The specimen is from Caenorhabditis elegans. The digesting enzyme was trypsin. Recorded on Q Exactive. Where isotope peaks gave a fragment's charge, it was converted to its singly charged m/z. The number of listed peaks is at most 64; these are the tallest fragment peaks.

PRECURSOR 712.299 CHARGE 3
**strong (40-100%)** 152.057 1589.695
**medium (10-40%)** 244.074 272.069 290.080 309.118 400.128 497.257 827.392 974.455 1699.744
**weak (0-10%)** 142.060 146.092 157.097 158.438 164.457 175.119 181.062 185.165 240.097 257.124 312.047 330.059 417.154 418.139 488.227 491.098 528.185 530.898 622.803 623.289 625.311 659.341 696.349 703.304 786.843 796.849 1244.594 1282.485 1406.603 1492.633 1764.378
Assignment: no confident match
Measured neutral mass: 2133.875 Da